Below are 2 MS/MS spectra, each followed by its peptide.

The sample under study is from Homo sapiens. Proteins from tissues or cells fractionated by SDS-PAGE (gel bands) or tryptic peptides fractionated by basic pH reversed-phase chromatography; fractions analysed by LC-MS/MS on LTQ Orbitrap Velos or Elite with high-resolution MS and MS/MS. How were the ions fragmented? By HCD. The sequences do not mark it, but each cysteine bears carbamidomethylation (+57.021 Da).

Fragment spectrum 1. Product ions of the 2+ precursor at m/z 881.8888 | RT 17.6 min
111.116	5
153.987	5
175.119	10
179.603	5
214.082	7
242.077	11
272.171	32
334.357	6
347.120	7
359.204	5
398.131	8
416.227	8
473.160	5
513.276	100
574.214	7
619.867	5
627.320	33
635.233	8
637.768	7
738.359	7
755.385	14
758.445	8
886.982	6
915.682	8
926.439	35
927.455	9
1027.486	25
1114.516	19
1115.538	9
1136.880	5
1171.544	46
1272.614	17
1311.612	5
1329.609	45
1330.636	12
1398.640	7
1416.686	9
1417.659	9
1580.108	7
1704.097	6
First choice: N(deam)SGSSGTGSTGNQNPGSPR
Est. probability: 85%
Competing matches: NSGSSGTGSTGNQNPGSPR at M+1 5%
Either deamidation, or the instrument picked a heavier isotope.
Fragment ions for the first candidate: {"175.119": "y1", "242.077": "b3-H2O", "272.171": "y2", "347.120": "b4", "359.204": "y3", "416.227": "y4", "473.160": "b6-H2O", "513.276": "y5", "574.214": "b7-H2O", "627.320": "y6", "738.359": "y7-NH3", "755.385": "y7", "926.439": "y9", "1027.486": "y10", "1114.516": "y11", "1171.544": "y12", "1272.614": "y13", "1311.612": "y14-H2O", "1329.609": "y14", "1398.640": "y15-H2O"}

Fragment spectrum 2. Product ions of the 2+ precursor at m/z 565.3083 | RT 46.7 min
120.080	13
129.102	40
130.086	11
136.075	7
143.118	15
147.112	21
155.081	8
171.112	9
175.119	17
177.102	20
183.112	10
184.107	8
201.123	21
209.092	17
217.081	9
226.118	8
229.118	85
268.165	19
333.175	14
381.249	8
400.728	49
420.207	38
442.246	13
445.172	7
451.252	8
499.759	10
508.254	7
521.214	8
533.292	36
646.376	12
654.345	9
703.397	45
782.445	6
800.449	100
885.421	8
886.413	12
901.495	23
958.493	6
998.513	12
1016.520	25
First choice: IDTPGILSGEK
Est. probability: 99%
Fragment ions: {"129.102": "y1-H2O", "130.086": "y1-NH3", "143.118": "int GI-CO", "147.112": "y1", "155.081": "int PG", "171.112": "int GI", "201.123": "a2", "217.081": "int DT", "229.118": "b2", "268.165": "int PGI", "333.175": "y3", "381.249": "int PGIL", "400.728": "y8^2", "420.207": "y4", "442.246": "y9-H2O^2", "451.252": "y9^2", "499.759": "y10-H2O^2", "533.292": "y5", "646.376": "y6", "703.397": "y7", "782.445": "y8-H2O", "800.449": "y8", "901.495": "y9", "998.513": "y10-H2O", "1016.520": "y10"}